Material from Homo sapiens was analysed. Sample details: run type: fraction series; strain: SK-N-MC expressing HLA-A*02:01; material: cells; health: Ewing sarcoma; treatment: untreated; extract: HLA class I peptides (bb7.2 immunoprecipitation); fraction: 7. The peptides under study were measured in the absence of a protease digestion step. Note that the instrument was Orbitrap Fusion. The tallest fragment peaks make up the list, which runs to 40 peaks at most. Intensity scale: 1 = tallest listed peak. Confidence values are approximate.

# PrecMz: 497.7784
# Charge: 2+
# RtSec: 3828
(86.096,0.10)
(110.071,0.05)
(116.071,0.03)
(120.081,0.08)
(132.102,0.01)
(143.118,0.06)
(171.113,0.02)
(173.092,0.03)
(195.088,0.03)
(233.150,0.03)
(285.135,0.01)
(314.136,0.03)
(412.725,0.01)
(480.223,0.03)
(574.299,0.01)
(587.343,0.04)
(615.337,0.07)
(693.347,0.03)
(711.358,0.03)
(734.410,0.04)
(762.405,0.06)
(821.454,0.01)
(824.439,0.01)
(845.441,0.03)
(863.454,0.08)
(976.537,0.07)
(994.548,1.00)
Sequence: GLLHGHFTL [99%]
Calculated monoisotopic mass: 993.5396 Da
Error: +2.7 ppm
Explained intensity: 88%
Bond coverage: 6 of 8
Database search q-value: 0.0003
Protein's organism: Homo sapiens
Neutral mass: 993.542 Da
Stretches of unproven order: G1-L2, G5-H6
Annotated peaks: y1 at 132.10, y2 at 233.15, y5 at 574.30, y6 at 711.36, y7 at 824.44, y7²⁺ at 412.73, b2 at 171.11, b6 at 615.34, b7 at 762.41, b8 at 863.45, y6-H2O at 693.35, b8-H2O at 845.44, a2 at 143.12, a6 at 587.34, a7 at 734.41, p at 994.55, L/I immonium at 86.10, H immonium at 110.07, F immonium at 120.08